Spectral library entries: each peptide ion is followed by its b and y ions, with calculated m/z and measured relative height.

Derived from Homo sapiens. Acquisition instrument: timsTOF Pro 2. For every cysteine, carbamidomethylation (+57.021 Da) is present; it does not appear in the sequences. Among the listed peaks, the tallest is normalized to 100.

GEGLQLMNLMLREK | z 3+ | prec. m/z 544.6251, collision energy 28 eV
276.155|74 (y2)
517.778|59 (y8 2+)
545.341|49 (y4)
574.320|59 (y9 2+)
638.349|84 (y10 2+)
676.381|38 (y5)
694.891|63 (y11 2+)
723.402|100 (y12 2+)
729.360|52 (b7)
789.465|54 (y6)
843.403|17 (b8)
903.508|62 (y7)
956.487|40 (b9)
1034.549|56 (y8)
1147.633|5 (y9)

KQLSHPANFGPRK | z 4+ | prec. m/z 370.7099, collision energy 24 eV
400.267|56 (y3)
443.748|100 (y8 2+)
457.288|62 (y4)
594.336|89 (b5)
604.357|63 (y5)
718.399|45 (y6)
789.437|48 (y7)
886.489|56 (y8)

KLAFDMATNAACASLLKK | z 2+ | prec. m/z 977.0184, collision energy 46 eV
388.292|75 (y3)
460.292|74 (b4)
575.319|94 (b5)
777.396|100 (b7)
819.476|89 (y7)
890.513|84 (y8)
992.487|75 (b9)
1063.524|65 (b10)
1134.561|31 (b11)
1176.641|49 (y11)
1247.678|63 (y12)
1678.829|53 (b16)

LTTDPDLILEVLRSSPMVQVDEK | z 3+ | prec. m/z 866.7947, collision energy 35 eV
215.139|65 (b2)
276.155|64 (y2)
391.182|45 (y3)
431.214|93 (b4)
490.251|65 (y4)
528.266|53 (b5)
618.309|13 (y5)
638.322|46 (y11 2+)
643.293|35 (b6)
694.864|60 (y12 2+)
744.398|41 (y13 2+)
756.377|83 (b7)
808.919|42 (y14 2+)
827.457|35 (b15 2+)
865.461|50 (y15 2+)
869.461|77 (b8)
875.983|28 (b16 2+)
922.003|50 (y16 2+)
945.471|23 (y8)
978.545|40 (y17 2+)
982.546|57 (b9)
1036.059|25 (y18 2+)
1084.585|83 (y19 2+)
1104.601|58 (b20 2+)
1119.535|100 (y10)
1142.099|38 (y20 2+)
1162.114|47 (b21 2+)
1192.623|50 (y21 2+)
1226.636|22 (b22 2+)
1243.146|68 (y22 2+)

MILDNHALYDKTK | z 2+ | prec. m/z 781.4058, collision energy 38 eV
654.346|89 (y5)
767.430|72 (y6)
838.467|23 (y7)
975.526|50 (y8)
1089.569|100 (y9)
1415.699|23 (b12)

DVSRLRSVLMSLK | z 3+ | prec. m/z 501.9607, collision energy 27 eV
260.197|23 (y2)
364.214|12 (b6 2+)
407.730|17 (b7 2+)
457.264|20 (b8 2+)
458.236|8 (b4)
478.269|13 (y4)
513.806|21 (b9 2+)
523.823|17 (y9 2+)
579.327|16 (b10 2+)
591.353|12 (y5)
622.843|100 (b11 2+)
645.390|15 (y11 2+)
679.385|75 (b12 2+)
777.454|10 (y7)
1026.605|4 (b9)
1244.678|6 (b11)

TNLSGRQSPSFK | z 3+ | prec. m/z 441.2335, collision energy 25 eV
216.098|43 (b2)
294.181|28 (y2)
329.182|41 (b3)
453.743|47 (y8 2+)
478.266|22 (y4)
497.259|49 (y9 2+)
553.801|100 (y10 2+)
565.298|10 (y5)
610.823|43 (y11 2+)
906.479|9 (y8)
993.511|20 (y9)

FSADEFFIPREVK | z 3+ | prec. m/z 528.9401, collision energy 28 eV
246.181|32 (y2)
444.769|11 (y7 2+)
518.303|39 (y8 2+)
531.325|44 (y4)
550.214|23 (b5)
582.824|37 (y9 2+)
628.378|29 (y5)
640.338|43 (y10 2+)
675.856|100 (y11 2+)
697.283|30 (b6)
719.372|41 (y12 2+)
741.462|22 (y6)
888.530|41 (y7)
1035.599|27 (y8)

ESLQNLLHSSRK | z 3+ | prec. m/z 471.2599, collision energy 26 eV
307.672|57 (y5 2+)
364.214|53 (y6 2+)
390.246|46 (y3)
420.756|61 (y7 2+)
477.278|37 (y4)
477.778|66 (y8 2+)
511.767|45 (b9 2+)
541.807|76 (y9 2+)
598.349|100 (y10 2+)
614.337|59 (y5)
641.865|53 (y11 2+)
727.421|75 (y6)
840.505|12 (y7)
954.548|42 (y8)

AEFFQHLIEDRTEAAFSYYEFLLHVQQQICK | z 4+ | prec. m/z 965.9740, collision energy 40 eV
307.143|97 (y2)
348.155|58 (b3)
420.228|26 (y3)
676.345|73 (y5)
693.844|88 (b11 2+)
707.387|100 (y11 2+)
873.425|62 (b7)
879.926|10 (b15 2+)
903.472|64 (y7)
986.509|85 (b8)
1040.531|55 (y8)
1115.552|45 (b9)
1230.579|48 (b10)
1266.699|61 (y10)
1354.637|54 (b22 2+)

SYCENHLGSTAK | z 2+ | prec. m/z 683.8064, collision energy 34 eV
319.198|100 (y3)
463.251|97 (y5)
576.335|66 (y6)
654.219|50 (b5)
713.394|29 (y7)
791.278|92 (b6)
827.437|60 (y8)
904.362|99 (b7)
956.480|71 (y9)
1116.510|47 (y10)
1220.500|59 (b11)